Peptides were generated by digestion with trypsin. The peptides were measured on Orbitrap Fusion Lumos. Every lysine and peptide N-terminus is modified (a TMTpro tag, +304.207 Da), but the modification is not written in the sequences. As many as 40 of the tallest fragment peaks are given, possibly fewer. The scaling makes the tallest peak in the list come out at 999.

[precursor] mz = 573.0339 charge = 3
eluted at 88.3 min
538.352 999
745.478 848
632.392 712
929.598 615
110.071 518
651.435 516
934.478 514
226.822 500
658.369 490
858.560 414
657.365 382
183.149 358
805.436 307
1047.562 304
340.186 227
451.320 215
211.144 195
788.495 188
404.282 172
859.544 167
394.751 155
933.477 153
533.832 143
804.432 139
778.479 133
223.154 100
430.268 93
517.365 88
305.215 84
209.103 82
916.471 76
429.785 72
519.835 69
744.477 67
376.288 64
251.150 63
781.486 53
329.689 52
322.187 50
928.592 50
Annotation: {"451.320": "y1", "538.352": "y2", "651.435": "y3", "788.495": "y4", "394.751": "y4²⁺", "430.268": "y5²⁺", "404.282": "b1", "517.365": "b2", "632.392": "b3", "745.478": "b4", "858.560": "b5", "929.598": "b6", "533.832": "b7²⁺", "376.288": "a1", "209.103": "internal AH", "223.154": "internal HI-CO", "251.150": "internal HI", "322.187": "internal IAH", "110.071": "imm. H", "305.215": "tag ion"}
Candidates, best first:
- VLDLIAHISK (99%)
Molecular formula: C67[13C]14H139N15[15N]4O20 | Calculated mass: 1716.0795 Da | Mass error: +0.2 ppm | Backbone bonds with an ion: 9 of 9 | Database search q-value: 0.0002 | Measured neutral mass: 1716.080 Da